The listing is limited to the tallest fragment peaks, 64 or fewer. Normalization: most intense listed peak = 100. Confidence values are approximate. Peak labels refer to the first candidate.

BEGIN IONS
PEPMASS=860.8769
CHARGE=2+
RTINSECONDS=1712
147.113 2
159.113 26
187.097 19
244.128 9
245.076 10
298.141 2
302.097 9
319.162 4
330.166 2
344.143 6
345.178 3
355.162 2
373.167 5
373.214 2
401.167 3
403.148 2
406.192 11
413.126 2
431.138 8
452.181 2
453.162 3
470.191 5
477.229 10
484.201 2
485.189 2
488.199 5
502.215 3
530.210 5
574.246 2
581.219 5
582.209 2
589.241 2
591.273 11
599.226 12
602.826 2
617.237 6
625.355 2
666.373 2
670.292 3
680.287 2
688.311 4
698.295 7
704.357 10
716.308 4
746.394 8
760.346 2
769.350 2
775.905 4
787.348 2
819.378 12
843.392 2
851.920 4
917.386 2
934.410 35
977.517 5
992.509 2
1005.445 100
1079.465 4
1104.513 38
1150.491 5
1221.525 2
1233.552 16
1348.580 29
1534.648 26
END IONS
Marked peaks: 147.113 -> y1, 319.162 -> y3, 406.192 -> y4, 477.229 -> y5, 591.273 -> y6, 704.357 -> y7, 819.378 -> y8, 934.410 -> y9, 1005.445 -> y10, 1104.513 -> y11, 1233.552 -> y12, 1348.580 -> y13, 1534.648 -> y15, 244.128 -> b3, 373.167 -> b4, 488.199 -> b5, 617.237 -> b6, 716.308 -> b7, 787.348 -> b8, 574.246 -> y6-NH3, 917.386 -> y9-NH3, 355.162 -> b4-H2O, 470.191 -> b5-H2O, 599.226 -> b6-H2O, 698.295 -> b7-H2O, 159.113 -> a2, 345.178 -> a4, 589.241 -> a6, 688.311 -> a7, 245.076 -> int. ED, 302.097 -> int. GED, 344.143 -> int. DEV, 401.167 -> int. VGED, 431.138 -> int. GEDE
Call: SVGEDEVADDLNASGDK, confident
Mods: none; Elemental formula: C68H109N19O33; Error: -2.5 ppm; Explained intensity: 81%; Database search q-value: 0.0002

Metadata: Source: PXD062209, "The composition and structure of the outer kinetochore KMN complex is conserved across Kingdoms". The sample was obtained from Arabidopsis thaliana. The sample: material: cell suspension culture; extract: GSrhino affinity purification, on-bead digest. Cleavage enzyme: trypsin. Acquisition was done on Q Exactive.